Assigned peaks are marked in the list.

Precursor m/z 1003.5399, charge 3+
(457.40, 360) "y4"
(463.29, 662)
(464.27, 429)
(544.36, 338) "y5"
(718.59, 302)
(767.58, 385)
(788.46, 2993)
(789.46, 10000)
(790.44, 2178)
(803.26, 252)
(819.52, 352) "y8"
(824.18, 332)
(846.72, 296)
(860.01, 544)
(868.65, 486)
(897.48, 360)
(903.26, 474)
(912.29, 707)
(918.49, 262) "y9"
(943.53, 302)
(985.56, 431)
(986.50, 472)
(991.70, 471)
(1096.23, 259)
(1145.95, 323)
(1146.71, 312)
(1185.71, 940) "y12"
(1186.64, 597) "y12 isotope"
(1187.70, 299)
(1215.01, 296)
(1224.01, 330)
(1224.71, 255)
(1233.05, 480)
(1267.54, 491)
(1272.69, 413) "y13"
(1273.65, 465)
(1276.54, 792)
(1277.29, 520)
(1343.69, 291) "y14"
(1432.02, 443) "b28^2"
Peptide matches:
* TLTDN(deam)QFHIPVAITLASPVAVTSSSPNVK: 35%
* TLTDNQFHIPVAITLASPVAVTSSSPNVK at M+1: 25%
* TLTDNQ(deam)FHIPVAITLASPVAVTSSSPNVK: 20%
* none of these: 20%
Observed mass: 3007.598 Da

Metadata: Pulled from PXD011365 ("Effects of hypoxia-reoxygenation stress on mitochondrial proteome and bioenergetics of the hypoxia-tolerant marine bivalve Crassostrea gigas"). This one is from Magallana gigas. The sample: material: gill mitochondria; extract: phosphoprotein-enriched mitochondrial proteins. The digest was prepared with trypsin. Fragment m/z values are accurate only to about 0.5.